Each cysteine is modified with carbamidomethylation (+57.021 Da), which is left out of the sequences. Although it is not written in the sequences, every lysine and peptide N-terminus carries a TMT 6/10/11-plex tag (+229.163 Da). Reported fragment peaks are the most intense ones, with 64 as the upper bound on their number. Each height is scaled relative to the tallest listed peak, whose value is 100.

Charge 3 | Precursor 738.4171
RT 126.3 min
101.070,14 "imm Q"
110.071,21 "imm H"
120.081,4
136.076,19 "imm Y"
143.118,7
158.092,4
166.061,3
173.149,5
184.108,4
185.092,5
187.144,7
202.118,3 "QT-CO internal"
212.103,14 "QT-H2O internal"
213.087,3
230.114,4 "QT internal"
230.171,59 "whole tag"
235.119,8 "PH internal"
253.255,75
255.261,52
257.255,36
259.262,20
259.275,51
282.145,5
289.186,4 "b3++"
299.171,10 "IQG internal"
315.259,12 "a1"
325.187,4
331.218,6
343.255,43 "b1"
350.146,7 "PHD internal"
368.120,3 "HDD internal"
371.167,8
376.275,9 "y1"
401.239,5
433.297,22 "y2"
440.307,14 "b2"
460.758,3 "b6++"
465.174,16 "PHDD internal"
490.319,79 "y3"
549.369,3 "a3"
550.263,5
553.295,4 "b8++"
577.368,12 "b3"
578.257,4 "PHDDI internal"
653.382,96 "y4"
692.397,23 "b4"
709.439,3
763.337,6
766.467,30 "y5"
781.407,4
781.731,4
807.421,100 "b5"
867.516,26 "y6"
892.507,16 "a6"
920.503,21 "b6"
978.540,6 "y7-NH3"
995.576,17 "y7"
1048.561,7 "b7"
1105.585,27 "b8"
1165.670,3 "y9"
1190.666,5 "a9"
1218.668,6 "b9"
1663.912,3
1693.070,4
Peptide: LPHDDIQGIQTLYGGK (0.99)
Monoisotopic mass: 2212.2258 Da
Bonds covered: 15 of 15
Protein match: Matrix metalloproteinase-17 (Membrane-inserted) (MGAL_10B044527, A0A8B6CG54)
Residues: 271-286
Species: Mytilus galloprovincialis

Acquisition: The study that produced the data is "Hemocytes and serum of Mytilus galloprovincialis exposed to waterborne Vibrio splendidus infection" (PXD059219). This sample is of Mytilus galloprovincialis origin. The sample: run type: fraction series; material: hemocytes; tmt mix: 5 control and 5 Vibrio splendidus infected pools; fraction: high pH fraction 6. Enzymatic digestion was performed using trypsin. Which instrument? LTQ Orbitrap Elite.